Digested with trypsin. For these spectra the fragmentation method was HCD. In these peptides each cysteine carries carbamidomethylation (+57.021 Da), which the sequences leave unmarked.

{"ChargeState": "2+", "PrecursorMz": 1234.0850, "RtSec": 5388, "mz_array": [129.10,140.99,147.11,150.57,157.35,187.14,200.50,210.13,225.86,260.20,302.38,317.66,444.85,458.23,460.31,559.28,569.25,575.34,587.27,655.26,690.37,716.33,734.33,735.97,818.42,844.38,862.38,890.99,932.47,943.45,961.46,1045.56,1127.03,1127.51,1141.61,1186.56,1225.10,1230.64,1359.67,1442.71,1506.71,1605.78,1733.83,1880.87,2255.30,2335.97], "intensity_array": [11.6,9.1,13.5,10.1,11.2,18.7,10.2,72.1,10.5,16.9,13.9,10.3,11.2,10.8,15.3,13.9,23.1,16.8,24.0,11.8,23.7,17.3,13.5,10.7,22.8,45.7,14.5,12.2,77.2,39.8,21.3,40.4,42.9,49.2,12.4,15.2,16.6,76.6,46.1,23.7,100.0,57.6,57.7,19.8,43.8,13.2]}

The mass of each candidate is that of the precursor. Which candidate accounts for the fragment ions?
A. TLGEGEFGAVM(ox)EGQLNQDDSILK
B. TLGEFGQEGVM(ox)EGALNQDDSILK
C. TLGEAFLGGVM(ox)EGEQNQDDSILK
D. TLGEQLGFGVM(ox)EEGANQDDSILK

Option A. b and y ions that find a matching peak: 20 for A, 11 for B, 8 for C and 8 for D.

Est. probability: 0.99
Matched peaks:
y1 147.11
y2 260.20
y4 460.31
y5 575.34
y6 690.37
y7 818.42
y8 932.47
y9 1045.56
y11 1230.64
y12 1359.67
y13 1506.71
y14 1605.78
y16 1733.83
y17 1880.87
y21²⁺ 1127.03
b5 458.23
b6 587.27
b7 734.33
b9 862.38
b10 961.46
y1-H2O 129.10
y13-CH4SO 1442.71
b6-H2O 569.25
b7-H2O 716.33
b9-H2O 844.38
b10-H2O 943.45
a2 187.14
p-H2O²⁺ 1225.10